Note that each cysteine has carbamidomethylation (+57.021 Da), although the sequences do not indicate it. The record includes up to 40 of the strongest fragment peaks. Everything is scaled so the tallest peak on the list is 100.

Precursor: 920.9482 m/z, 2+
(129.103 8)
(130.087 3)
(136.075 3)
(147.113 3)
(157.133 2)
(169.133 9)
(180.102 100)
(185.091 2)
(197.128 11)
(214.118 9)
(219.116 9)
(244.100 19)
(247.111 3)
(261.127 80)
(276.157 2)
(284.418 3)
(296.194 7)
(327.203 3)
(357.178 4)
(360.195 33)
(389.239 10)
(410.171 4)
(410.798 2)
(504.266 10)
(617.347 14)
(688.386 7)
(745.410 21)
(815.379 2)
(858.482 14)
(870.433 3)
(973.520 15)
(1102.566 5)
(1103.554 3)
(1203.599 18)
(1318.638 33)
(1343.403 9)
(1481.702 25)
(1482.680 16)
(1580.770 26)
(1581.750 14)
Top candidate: LM[+15.9949]VYDTEDLGALDLEK (0.99)
Mods: oxidation on M2
Chemical formula: C80H129N17O30S
Calculated monoisotopic mass: 1839.8812 Da
Mass error: +0.4 ppm
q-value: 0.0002
Species: Verticillium dahliae
Observed mass: 1839.882 Da
Fragment matches: 147.113 y(1), 276.157 y(2), 389.239 y(3), 504.266 y(4), 617.347 y(5), 688.386 y(6), 745.410 y(7), 973.520 y(9), 1102.566 y(10), 1318.638 y(12), 1481.702 y(13), 1580.770 y(14), 261.127 b(2), 360.195 b(3), 129.103 y(1)-H2O, 130.087 y(1)-NH3, 197.128 b(2)-CH4SO, 219.116 M[+15.9949]V-CO internal, 247.111 M[+15.9949]V internal, 357.178 DLGA internal, 410.171 M[+15.9949]VY internal, 136.075 imm. Y

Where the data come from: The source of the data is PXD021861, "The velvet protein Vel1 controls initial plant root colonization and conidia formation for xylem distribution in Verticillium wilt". Biological source: Verticillium dahliae JR2. Conditions of this sample: strain: JR2; material: mycelium; medium: potato dextrose medium; time: 72 h growth; extract: GFP-Trap affinity pull-down. Digestion was done with trypsin. Instrument | Q Exactive HF. Where isotope peaks gave a fragment's charge, it was converted to its singly charged m/z.